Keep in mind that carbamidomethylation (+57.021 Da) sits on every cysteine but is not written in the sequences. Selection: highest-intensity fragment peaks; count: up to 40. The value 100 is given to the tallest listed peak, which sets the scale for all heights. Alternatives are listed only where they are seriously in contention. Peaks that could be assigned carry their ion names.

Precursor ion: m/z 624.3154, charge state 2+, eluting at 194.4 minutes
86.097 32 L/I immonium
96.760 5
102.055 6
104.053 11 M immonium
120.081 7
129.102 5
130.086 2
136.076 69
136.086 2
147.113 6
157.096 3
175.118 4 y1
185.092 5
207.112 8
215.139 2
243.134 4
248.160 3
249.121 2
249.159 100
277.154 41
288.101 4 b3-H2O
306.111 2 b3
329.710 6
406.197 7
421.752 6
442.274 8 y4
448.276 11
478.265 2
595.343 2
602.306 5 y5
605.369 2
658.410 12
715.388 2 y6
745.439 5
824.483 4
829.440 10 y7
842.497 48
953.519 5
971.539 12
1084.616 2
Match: SSMINLCPIGR
How sure: secure
Modifications: only the fixed ones
Error: +0.0 ppm
Share of listed intensity explained: 16%
Backbone bonds with an ion: 6 of 10
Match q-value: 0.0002
Precursor neutral mass: 1246.616 Da
Residues the ladder does not order: S1-M3, P8-G10
Probable second peptide in the scan: YLEPSPISLTK [z=2] - y1 147.11, y2 248.16, b2 277.15, b3 406.20, y4 448.28, y6 658.41, y7 745.44, y8 842.50, y9 971.54, y10 1084.62

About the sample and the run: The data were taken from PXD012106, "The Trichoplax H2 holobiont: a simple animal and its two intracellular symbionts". Sample source (organism): Trichoplax sp. H2. The sample: material: whole animals. Proteolysis: trypsin. Instrument: Q Exactive, HCD.